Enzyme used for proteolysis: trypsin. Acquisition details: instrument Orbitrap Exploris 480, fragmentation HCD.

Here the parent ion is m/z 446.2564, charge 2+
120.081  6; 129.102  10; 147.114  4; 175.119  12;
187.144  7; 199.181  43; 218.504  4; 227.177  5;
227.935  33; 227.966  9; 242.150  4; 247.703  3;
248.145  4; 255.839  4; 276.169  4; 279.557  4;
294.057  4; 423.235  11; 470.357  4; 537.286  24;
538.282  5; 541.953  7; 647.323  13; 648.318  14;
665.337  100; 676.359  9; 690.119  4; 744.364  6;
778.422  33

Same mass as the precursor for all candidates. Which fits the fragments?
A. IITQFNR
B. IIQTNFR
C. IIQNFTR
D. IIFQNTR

IIQNFTR, choice C. A count of matched b and y ions gives 4 for A, 5 for B, 7 for C and 5 for D.

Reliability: high
Assigned peaks:
- 120.081: immonium F
- 175.119: y1
- 199.181: a2
- 227.177: b2
- 242.150: int IQ
- 276.169: y2
- 423.235: y3
- 537.286: y4
- 647.323: y5-H2O
- 648.318: y5-NH3
- 665.337: y5
- 778.422: y6